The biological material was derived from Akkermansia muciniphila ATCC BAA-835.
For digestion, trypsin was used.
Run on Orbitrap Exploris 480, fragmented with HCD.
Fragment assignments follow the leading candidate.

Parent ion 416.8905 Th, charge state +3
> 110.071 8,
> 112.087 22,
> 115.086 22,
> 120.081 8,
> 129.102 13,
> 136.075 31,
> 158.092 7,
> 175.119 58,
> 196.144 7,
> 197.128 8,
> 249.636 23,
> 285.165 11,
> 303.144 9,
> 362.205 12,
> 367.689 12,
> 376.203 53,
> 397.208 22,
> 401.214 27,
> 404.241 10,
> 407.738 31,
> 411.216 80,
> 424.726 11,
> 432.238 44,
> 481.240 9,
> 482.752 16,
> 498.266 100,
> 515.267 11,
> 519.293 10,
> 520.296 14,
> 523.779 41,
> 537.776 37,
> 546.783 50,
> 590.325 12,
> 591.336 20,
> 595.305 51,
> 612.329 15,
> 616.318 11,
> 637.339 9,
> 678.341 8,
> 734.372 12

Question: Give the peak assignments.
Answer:
- y1 +R, 175.119
- y3 +PE, 401.214
- y4 +P, 498.266
- y4(2+), 249.636
- y7(2+) +FYR, 482.752
- y8(2+) +Q, 546.783
- b2 +RQ, 285.165
- b3 +F, 432.238
- b4 +Y, 595.305
- b5(2+) +R, 376.203
- b6(2+) +P, 424.726
- b8(2+) +PE, 537.776
- y1-NH3, 158.092
- y4-NH3, 481.240
- y5-NH3, 637.339
- b5-NH3, 734.372
- b5-NH3(2+), 367.689
- a3, 404.241
- parent-NH3(3+), 411.216
- immonium R-NH3, 112.087
- immonium F, 120.081
- immonium Y, 136.075

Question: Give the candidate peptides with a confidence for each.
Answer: RQFYRPPER 99%